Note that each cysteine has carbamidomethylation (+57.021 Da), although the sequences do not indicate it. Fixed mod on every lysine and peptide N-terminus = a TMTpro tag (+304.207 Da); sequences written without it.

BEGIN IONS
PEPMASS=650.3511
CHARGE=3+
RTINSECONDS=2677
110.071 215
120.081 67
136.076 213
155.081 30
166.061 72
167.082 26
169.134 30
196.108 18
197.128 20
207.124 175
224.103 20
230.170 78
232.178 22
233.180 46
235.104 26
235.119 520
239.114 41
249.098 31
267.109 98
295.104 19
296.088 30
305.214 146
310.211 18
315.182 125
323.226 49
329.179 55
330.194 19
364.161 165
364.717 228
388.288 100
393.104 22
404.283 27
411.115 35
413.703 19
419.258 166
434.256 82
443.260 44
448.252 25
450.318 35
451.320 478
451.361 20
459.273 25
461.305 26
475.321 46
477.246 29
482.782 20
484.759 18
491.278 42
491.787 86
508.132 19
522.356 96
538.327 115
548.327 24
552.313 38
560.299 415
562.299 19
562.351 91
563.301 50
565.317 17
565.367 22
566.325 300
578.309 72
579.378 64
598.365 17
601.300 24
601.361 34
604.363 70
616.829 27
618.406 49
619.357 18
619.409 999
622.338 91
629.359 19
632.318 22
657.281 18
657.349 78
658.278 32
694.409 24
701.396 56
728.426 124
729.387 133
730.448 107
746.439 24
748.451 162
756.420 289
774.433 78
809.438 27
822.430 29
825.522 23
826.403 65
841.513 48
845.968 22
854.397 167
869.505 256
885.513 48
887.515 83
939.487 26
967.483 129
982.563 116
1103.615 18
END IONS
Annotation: 110.071 is Imm-H, 169.134 is internal-PV-CO, 197.128 is internal-PV, 207.124 is internal-PH-CO, 235.119 is internal-PH, 239.114 is internal-HE-CO, 249.098 is internal-HE-H2O, 267.109 is internal-HE, 305.214 is tag ion, 310.211 is y3²⁺, 364.161 is internal-PHE, 434.256 is b1, 443.260 is y5²⁺, 451.320 is y1, 477.246 is internal-LPHE, 482.782 is y6-H2O²⁺, 491.278 is b2, 491.787 is y6²⁺, 522.356 is y2, 548.327 is y7²⁺, 552.313 is b8-H3PO4²⁺, 560.299 is b3-H3PO4, 601.300 is b8²⁺, 616.829 is b9-H3PO4²⁺, 619.409 is y3, 657.349 is b4-H3PO4, 658.278 is b3, 730.448 is y4-H2O, 748.451 is y4, 756.420 is b5-H3PO4, 826.403 is a5, 854.397 is b5, 869.505 is b6-H3PO4, 885.513 is y5, 939.487 is a6, 967.483 is b6, 982.563 is y6, 1103.615 is b8-H3PO4
Proposed sequence: EGS(+79.97)PVLPHEPAK - confident, 99%
Elemental formula: C72[13C]14H140N17[15N]4O27P
Theoretical neutral mass: 1948.0316 Da
Intensity explained: 61%
Bonds covered: 10 of 11
Protein match: TRAF2 and NCK-interacting protein kinase (TNIK, Q9UKE5)

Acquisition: In terms of species, the sample is from Homo sapiens. Sample details: strain: HEC-50B; material: cells; time: 12 days culture; extract: phosphopeptides (Fe-NTA enrichment); mixed conditions: wild type and MAPK14 knockout, 2D monolayer and 3D spheroid; fraction: 4. Protein digestion was performed with trypsin. MS2 spectra: HCD, acquired on Orbitrap Exploris 480.